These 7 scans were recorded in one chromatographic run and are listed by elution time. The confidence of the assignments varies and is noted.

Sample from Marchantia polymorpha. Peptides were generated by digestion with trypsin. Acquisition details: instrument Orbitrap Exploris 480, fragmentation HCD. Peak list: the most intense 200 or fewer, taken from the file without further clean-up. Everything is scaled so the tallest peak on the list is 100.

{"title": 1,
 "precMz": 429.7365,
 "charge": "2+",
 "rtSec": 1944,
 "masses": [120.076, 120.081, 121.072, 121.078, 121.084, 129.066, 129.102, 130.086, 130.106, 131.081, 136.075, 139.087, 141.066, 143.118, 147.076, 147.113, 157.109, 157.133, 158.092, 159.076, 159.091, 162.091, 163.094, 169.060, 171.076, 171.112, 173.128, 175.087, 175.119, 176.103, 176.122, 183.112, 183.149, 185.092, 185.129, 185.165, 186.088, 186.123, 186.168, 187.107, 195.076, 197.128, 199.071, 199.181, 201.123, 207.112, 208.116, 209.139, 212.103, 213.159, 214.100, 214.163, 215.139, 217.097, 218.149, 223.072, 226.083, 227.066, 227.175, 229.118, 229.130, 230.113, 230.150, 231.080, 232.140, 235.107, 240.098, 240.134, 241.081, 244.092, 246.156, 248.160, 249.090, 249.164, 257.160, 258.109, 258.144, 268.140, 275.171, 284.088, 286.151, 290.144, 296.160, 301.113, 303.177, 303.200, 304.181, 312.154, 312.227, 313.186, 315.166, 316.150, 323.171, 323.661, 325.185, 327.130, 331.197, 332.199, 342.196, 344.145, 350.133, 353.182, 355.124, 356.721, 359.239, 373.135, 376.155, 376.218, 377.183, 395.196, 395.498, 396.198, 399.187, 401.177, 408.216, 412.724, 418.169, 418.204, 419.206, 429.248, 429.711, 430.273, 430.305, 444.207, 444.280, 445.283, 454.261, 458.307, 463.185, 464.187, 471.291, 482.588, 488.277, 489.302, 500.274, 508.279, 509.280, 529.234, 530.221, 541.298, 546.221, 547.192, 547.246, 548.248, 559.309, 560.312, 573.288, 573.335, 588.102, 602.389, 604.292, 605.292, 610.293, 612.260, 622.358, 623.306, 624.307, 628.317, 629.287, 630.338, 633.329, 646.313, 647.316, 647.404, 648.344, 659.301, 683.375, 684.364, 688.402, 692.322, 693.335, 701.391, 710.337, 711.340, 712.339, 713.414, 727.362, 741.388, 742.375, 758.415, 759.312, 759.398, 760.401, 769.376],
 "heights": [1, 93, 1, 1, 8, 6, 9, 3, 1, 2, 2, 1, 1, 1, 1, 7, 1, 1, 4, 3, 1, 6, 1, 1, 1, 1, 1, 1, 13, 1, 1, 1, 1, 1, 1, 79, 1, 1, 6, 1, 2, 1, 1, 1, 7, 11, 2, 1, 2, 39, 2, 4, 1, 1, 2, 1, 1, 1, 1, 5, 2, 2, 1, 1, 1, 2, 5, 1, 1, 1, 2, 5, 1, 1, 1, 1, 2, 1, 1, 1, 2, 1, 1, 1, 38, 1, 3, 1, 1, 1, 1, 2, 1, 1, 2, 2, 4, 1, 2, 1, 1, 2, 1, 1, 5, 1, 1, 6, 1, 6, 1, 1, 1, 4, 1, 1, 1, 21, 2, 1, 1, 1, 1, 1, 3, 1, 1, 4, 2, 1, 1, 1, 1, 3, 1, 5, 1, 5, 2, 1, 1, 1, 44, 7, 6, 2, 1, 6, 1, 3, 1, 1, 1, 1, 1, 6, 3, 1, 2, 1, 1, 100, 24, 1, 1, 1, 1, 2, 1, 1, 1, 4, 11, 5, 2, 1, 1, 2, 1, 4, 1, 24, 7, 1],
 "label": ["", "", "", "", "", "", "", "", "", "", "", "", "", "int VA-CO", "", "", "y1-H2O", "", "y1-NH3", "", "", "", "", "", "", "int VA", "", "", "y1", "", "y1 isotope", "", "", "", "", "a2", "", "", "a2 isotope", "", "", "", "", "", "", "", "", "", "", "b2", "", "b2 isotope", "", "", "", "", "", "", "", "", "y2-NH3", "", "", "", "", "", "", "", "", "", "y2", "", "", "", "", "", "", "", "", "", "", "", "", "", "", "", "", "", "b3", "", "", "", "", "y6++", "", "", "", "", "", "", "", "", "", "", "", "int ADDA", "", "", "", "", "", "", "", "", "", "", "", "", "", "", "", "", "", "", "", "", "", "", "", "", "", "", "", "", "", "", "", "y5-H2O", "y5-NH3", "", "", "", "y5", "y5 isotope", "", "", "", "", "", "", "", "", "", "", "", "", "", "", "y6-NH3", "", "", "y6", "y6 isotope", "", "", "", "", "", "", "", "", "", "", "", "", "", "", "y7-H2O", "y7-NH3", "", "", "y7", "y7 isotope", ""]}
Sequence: VLVADDAR
Estimated confidence: likely
Another precursor seems to contribute: TGQDVLAR, charge 2, m/z 430.23; its peaks: 159.076 -> b2, 359.239 -> y3, 458.307 -> y4, 573.335 -> y5, 701.391 -> y6, 758.415 -> y7

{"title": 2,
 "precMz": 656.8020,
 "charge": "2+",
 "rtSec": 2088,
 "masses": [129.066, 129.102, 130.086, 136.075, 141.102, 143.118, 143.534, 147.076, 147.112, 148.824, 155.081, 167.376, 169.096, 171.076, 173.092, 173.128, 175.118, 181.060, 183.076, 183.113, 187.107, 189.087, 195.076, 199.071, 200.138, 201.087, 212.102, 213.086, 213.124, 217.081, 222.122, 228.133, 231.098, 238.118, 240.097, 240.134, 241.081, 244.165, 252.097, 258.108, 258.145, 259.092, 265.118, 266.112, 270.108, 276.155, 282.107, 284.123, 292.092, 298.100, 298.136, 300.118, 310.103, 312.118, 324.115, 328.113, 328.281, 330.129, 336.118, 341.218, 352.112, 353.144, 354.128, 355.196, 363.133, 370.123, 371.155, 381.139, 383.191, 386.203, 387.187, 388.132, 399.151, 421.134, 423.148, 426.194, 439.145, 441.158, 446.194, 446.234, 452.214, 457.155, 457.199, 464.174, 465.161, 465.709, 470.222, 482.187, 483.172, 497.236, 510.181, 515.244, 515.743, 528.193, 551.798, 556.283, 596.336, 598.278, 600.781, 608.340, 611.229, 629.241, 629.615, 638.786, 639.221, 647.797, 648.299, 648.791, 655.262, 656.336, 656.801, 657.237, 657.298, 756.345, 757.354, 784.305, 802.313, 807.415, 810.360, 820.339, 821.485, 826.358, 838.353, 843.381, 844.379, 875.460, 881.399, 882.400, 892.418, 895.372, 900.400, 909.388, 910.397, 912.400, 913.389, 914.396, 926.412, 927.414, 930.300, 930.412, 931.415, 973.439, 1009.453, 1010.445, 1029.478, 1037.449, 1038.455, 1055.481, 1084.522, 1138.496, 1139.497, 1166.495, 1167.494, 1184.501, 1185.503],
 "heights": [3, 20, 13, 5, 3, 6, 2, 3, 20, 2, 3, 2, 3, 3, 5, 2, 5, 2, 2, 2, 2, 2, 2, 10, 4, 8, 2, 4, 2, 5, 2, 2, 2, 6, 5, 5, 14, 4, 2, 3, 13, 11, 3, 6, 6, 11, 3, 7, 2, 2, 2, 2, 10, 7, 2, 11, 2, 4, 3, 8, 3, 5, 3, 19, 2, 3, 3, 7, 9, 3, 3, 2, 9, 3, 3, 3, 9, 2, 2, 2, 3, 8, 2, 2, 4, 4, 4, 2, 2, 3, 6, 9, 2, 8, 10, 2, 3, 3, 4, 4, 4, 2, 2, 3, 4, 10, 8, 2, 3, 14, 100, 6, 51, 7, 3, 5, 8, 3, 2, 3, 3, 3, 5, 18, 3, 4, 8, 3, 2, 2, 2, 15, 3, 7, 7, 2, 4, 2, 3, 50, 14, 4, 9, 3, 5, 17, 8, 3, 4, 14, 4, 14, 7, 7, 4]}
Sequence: unassigned

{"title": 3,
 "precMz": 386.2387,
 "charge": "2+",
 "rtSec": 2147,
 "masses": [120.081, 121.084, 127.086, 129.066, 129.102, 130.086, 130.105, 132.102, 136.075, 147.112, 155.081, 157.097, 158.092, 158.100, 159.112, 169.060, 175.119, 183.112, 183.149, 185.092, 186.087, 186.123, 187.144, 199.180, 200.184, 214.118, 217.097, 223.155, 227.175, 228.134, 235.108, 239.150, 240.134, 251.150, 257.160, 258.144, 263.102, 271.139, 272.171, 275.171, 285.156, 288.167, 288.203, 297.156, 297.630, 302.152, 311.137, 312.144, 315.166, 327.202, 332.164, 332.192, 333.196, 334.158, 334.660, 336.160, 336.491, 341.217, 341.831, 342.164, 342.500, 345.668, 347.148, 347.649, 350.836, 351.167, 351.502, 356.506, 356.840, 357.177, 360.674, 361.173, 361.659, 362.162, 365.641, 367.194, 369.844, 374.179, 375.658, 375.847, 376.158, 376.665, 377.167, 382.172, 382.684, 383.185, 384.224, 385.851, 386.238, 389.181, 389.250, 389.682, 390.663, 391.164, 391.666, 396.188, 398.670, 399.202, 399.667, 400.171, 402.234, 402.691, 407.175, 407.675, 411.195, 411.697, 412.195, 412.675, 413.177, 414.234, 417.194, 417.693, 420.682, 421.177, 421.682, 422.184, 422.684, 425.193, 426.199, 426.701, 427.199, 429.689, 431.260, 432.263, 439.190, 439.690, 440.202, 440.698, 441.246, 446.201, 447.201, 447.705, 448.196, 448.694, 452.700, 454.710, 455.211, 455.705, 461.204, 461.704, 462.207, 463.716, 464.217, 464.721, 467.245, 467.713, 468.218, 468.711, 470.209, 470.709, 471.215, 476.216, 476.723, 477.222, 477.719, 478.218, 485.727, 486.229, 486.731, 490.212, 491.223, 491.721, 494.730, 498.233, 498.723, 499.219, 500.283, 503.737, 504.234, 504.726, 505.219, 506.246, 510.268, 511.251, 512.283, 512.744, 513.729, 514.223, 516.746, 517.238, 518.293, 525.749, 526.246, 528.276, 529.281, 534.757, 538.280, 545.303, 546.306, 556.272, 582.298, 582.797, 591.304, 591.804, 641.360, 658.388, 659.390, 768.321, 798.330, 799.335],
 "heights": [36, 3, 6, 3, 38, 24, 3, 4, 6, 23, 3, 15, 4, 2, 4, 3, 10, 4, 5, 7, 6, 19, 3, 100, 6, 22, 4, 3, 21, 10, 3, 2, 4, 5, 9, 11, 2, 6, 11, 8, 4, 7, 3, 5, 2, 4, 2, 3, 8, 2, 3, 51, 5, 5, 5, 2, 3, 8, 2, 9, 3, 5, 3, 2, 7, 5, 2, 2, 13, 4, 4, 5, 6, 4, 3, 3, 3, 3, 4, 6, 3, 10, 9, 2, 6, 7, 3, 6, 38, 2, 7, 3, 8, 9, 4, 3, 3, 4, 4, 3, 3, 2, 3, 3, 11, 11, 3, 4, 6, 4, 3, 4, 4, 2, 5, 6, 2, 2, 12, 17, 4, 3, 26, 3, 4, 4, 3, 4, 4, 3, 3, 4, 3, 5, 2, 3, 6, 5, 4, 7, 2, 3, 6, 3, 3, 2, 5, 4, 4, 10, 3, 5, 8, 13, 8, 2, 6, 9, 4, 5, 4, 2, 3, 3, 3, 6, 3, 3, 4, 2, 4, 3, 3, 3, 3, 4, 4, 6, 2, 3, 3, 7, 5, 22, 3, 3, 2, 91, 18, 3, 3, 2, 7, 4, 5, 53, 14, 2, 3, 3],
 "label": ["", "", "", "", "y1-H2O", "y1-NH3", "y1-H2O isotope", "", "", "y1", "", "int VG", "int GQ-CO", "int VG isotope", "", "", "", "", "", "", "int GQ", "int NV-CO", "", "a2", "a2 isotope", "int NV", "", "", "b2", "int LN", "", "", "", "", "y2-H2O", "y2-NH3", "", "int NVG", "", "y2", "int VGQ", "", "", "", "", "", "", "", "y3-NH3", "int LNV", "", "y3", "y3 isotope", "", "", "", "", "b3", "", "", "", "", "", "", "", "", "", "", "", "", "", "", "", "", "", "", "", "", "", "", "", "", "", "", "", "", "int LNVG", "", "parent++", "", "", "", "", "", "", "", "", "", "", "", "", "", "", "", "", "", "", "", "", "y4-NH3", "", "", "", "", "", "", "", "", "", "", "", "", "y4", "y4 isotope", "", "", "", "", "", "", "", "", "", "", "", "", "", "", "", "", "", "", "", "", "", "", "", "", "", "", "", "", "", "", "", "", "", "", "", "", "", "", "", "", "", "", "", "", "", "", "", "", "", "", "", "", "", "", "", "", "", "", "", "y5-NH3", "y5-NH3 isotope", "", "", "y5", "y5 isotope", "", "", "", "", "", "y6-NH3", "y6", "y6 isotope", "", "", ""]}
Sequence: LLNVGQK
Estimated confidence: very likely

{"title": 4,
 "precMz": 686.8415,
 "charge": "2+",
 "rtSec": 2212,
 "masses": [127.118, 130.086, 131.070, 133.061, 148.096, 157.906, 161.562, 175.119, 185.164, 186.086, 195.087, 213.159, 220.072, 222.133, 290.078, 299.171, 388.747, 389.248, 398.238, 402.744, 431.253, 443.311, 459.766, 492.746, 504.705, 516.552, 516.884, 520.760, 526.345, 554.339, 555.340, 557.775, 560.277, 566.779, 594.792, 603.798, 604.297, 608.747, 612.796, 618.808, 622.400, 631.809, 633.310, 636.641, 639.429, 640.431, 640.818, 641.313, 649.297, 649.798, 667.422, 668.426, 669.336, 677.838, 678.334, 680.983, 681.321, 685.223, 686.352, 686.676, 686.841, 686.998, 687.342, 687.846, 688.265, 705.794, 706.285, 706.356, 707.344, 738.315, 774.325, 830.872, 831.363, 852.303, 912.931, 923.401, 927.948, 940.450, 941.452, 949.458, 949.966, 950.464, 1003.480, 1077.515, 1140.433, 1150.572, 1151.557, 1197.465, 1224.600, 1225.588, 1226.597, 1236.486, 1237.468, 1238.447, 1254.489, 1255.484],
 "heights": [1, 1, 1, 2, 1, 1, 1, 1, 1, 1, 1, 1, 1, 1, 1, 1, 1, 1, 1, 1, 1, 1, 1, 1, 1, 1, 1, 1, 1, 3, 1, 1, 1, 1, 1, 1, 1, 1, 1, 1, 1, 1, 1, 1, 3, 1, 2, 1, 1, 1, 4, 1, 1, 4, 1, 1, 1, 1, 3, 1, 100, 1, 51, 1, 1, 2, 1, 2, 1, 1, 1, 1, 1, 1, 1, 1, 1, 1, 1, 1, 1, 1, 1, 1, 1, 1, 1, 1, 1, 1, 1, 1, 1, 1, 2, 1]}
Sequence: unknown

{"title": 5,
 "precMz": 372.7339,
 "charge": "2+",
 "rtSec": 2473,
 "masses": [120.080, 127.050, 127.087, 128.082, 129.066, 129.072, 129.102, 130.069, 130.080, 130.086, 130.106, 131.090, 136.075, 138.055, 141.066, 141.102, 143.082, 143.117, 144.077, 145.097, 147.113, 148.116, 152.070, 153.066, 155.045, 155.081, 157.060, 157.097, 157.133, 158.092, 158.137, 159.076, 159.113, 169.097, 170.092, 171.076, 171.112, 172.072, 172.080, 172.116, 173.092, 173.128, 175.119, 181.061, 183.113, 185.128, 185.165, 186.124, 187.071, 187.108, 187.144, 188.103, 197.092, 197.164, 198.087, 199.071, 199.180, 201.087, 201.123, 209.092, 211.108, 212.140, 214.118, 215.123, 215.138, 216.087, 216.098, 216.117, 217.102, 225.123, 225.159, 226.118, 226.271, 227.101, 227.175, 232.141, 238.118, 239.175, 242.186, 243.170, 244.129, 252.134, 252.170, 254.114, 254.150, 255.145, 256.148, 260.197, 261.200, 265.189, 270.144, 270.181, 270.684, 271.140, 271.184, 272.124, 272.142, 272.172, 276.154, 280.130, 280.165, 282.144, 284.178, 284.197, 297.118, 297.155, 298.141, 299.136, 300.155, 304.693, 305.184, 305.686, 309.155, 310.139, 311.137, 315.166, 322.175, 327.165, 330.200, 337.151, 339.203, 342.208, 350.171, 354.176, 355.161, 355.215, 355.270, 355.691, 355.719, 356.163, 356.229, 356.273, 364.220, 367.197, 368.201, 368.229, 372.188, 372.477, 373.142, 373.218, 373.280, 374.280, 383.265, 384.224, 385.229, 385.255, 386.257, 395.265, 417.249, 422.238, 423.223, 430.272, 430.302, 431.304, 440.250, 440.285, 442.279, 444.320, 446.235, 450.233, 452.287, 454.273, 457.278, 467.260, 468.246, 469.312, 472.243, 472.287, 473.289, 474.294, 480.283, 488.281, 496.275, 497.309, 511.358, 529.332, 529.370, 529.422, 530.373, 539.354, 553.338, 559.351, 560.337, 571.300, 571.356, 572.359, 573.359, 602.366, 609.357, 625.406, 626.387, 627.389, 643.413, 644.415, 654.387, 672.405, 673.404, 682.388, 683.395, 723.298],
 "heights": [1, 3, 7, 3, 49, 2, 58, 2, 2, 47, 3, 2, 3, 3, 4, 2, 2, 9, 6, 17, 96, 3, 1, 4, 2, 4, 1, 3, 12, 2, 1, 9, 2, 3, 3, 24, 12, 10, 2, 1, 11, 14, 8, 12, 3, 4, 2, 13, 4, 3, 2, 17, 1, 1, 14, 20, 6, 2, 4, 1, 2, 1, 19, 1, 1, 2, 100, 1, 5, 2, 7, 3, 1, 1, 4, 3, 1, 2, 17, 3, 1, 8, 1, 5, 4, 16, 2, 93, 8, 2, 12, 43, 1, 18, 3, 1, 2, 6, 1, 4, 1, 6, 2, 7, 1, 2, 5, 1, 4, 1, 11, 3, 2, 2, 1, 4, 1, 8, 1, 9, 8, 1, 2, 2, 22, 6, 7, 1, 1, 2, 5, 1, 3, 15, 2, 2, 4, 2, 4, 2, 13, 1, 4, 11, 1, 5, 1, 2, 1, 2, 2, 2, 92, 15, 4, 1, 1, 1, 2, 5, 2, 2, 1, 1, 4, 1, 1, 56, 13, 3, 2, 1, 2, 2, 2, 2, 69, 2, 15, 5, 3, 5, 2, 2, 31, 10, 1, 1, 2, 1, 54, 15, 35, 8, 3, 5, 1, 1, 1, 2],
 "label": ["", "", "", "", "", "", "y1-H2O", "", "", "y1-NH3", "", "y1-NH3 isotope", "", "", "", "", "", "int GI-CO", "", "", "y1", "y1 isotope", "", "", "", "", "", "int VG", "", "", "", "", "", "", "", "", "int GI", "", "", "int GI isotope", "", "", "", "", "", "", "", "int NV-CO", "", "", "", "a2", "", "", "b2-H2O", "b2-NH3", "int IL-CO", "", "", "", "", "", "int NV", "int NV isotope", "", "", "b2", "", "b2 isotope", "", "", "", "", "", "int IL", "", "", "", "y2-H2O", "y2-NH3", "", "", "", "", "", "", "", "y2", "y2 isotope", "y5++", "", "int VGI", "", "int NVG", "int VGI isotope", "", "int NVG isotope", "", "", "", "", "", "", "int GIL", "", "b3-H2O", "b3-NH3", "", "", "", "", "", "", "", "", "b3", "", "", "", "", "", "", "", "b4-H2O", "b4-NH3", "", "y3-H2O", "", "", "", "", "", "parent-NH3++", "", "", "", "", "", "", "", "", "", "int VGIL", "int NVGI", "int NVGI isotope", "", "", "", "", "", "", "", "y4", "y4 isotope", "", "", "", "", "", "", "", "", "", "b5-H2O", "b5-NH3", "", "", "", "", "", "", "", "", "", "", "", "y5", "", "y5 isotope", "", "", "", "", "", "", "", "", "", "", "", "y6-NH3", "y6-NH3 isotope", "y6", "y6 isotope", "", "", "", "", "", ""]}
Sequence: TNVGILK
Estimated confidence: likely

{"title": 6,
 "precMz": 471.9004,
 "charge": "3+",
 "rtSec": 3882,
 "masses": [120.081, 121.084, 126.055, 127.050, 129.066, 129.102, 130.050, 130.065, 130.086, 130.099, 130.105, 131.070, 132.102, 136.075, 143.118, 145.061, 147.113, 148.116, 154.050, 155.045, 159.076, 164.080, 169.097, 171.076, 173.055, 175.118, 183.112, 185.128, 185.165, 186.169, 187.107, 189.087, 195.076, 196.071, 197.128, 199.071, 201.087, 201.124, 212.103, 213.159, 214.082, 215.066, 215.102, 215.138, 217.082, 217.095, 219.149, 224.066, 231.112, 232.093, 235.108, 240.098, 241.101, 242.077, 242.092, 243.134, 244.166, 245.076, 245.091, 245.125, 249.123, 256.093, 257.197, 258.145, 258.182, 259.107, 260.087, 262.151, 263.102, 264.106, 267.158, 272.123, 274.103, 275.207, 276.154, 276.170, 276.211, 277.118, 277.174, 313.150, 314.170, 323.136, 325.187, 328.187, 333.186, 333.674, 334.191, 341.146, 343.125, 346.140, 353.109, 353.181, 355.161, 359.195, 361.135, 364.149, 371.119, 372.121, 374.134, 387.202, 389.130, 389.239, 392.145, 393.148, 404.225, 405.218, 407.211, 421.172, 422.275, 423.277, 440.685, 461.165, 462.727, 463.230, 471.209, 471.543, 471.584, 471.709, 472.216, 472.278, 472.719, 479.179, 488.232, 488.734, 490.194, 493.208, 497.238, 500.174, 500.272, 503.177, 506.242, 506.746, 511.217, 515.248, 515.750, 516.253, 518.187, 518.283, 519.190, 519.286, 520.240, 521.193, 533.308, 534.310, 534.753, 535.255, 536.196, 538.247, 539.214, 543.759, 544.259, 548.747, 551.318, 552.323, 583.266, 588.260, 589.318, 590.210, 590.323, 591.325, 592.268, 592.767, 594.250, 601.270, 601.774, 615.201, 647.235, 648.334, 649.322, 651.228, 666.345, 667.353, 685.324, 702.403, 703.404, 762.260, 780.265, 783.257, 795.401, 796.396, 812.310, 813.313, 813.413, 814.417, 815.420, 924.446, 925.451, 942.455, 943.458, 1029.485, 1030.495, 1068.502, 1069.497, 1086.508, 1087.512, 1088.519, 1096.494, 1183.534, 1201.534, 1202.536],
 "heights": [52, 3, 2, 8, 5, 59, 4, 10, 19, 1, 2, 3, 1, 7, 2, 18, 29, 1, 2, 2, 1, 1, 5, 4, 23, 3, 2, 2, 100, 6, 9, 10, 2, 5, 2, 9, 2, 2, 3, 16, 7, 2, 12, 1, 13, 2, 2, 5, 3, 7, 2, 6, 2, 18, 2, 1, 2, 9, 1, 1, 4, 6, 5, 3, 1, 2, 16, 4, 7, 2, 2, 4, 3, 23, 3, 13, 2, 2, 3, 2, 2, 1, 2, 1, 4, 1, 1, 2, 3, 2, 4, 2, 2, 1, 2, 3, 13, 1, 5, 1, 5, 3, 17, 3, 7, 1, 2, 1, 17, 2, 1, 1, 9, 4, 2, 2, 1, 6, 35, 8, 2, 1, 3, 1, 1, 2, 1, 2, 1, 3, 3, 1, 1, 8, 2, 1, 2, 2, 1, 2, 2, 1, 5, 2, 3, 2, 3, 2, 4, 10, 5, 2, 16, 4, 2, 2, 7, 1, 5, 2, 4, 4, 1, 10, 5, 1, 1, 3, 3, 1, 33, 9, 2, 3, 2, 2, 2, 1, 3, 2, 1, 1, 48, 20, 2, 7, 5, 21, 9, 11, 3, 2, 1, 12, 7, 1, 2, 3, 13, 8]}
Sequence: no reliable match

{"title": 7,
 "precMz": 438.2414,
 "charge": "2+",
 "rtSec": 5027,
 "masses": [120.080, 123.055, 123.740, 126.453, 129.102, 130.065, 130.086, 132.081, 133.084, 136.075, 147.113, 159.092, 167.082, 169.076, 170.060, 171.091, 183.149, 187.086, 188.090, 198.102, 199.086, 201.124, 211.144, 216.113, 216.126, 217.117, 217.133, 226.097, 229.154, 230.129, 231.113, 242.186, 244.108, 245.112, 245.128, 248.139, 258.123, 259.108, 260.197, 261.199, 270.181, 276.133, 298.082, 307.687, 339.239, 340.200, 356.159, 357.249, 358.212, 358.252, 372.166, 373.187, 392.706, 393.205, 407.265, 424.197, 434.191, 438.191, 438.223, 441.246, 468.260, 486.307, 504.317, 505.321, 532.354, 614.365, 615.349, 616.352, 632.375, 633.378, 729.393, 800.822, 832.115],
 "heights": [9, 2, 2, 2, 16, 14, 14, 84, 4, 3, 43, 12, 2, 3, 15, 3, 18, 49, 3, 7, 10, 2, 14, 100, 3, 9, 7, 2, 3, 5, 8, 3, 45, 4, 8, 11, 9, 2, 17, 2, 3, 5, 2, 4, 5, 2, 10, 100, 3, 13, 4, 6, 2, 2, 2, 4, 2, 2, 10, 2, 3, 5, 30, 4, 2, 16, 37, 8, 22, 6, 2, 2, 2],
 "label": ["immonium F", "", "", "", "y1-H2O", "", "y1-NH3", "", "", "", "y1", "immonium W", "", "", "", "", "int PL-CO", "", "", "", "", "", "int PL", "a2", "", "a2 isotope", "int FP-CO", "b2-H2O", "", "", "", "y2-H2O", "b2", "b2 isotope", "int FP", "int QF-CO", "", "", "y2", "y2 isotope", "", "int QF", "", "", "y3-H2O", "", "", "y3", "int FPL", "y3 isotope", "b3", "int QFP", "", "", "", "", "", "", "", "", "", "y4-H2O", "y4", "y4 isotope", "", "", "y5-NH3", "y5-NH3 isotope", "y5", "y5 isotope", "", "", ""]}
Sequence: GWQFPLK
Estimated confidence: very likely